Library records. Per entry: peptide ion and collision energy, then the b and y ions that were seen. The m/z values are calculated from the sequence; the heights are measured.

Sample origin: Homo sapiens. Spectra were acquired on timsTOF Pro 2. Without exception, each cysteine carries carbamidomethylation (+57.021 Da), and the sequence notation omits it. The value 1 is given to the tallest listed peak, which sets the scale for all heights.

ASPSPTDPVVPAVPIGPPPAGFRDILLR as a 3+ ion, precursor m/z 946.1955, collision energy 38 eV
656.289=0.59 b7
676.396=0.57 y12^2
809.975=0.57 y15^2
859.509=0.81 y16^2
943.554=0.60 y18^2
951.478=0.16 b10
1042.623=0.44 y20^2
1091.149=0.60 y21^2
1148.662=1.00 y22^2
1199.186=0.68 y23^2
1218.636=0.15 b13
1247.713=0.55 y24^2

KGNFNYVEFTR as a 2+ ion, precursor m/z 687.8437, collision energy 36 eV
423.235=0.47 y3
447.235=0.61 b4
552.278=1.00 y4
651.346=0.61 y5
724.341=0.31 b6
1189.564=0.49 y9
1246.585=0.18 y10

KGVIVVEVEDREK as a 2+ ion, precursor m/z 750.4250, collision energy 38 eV
398.276=0.74 b4
497.345=0.54 b5
547.283=0.46 y4
676.326=0.86 y5
775.394=0.46 y6
904.437=0.49 y7
1003.505=1.00 y8
1068.594=0.46 b10
1102.574=0.54 y9
1215.658=0.76 y10
1224.695=0.46 b11

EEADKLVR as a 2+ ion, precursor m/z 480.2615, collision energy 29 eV
259.092=0.74 b2
274.187=1.00 y2
330.130=0.63 b3
387.271=0.54 y3
445.157=0.60 b4
515.366=0.75 y4
630.393=0.43 y5
686.336=0.54 b6
701.430=0.47 y6
830.473=0.27 y7

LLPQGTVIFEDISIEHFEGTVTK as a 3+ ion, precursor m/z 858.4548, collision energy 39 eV
452.287=0.41 b4
509.308=0.53 b5
610.356=0.89 b6
634.341=0.46 y6
680.859=0.88 y12^2
709.424=0.67 b7
781.409=0.46 y7
822.508=0.34 b8
918.468=0.60 y8
932.970=0.51 y16^2
982.504=0.76 y17^2
1033.028=1.00 y18^2
1035.033=0.32 b18^2
1047.510=0.87 y9
1061.539=0.48 y19^2
1160.595=0.22 y10
1174.094=0.75 y21^2
1247.627=0.47 y11

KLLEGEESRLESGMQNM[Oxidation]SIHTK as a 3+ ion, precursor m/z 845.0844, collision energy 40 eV
385.219=0.55 y3
642.843=0.61 b11^2
670.377=0.55 b6
799.420=0.15 b7
844.420=0.51 b15^2
846.414=1.00 y7
974.959=0.76 b17^2
1025.470=0.47 y18^2
1089.991=0.29 y19^2
1146.533=0.40 y20^2
1203.075=0.88 y21^2

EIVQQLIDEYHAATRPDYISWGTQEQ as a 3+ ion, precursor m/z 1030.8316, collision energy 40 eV
243.134=0.92 b2
276.119=0.46 y2
404.178=0.56 y3
470.261=0.55 b4
505.225=0.73 y4
562.247=0.69 y5
598.320=0.80 b5
711.404=0.47 b6
748.326=0.63 y6
806.404=0.43 b14^2
824.488=0.35 b7
835.358=0.50 y7
884.455=0.81 b15^2
932.981=0.37 b16^2
939.515=0.70 b8
948.442=0.74 y8
1011.969=0.85 y17^2
1076.490=0.43 y18^2
1111.505=0.41 y9
1128.568=0.65 b19^2
1134.004=0.97 y19^2
1172.084=0.71 b20^2
1190.546=0.79 y20^2
1247.088=0.38 y21^2
1265.124=0.26 b21^2
1293.635=0.45 b22^2
1311.117=1.00 y22^2
1323.585=0.52 y11
1344.159=0.69 b23^2
1375.146=0.71 y23^2
1408.188=0.78 b24^2
1424.680=0.83 y24^2
1472.709=0.85 b25^2

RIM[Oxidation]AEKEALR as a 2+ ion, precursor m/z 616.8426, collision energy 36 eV
359.240=0.88 y3
745.403=1.00 b6
745.420=0.34 y6
816.457=0.14 y7
945.482=0.67 b8
963.493=0.80 y8
1058.566=0.60 b9
1076.577=0.52 y9